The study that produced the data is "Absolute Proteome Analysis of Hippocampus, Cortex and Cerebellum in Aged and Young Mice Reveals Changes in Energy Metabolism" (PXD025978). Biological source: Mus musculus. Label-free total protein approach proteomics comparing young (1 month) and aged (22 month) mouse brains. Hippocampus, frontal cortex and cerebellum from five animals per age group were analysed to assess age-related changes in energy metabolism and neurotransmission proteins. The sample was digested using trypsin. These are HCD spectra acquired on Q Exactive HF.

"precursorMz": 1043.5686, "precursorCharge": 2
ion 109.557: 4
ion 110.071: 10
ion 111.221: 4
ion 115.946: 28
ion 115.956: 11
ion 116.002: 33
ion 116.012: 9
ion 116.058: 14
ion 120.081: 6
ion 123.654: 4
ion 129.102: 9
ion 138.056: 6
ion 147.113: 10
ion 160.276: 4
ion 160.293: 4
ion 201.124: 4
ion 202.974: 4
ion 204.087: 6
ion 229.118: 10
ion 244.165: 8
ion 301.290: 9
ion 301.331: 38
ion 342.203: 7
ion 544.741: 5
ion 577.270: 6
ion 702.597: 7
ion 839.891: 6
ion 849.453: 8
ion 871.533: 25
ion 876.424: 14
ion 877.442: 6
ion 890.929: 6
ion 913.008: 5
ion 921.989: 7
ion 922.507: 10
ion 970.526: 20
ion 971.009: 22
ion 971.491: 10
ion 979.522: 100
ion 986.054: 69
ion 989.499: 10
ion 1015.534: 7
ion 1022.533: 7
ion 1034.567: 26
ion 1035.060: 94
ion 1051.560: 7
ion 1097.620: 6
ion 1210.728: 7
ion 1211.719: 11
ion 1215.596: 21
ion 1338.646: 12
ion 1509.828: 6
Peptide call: DFASRGIEIPEVRLNLEK
Conf.: highly likely, 90%
Mass error: +0.4 ppm
Share of listed intensity explained: 46%
Backbone bonds with an ion: 7 of 17
Protein match: Dihydrolipoyl dehydrogenase, mitochondrial (Dld, O08749)
Order not shown by the fragments: F2-R5, G6-E8, P10-E11, V12-N15, L16-E17
Assignments: 1035.060 (p-NH3^2+), 986.054 (y17^2+), 1034.567 (p-H2O^2+), 871.533 (y7), 1215.596 (b11), 970.526 (b17^2+), 876.424 (b8), 229.118 (int. EV), 971.491 (b9-H2O), 147.113 (y1), 989.499 (b9), 129.102 (y1-H2O), 849.453 (b15^2+), 1210.728 (y10), 1097.620 (y9), 577.270 (b5), 120.081 (imm(F)), 201.124 (int. EV-CO)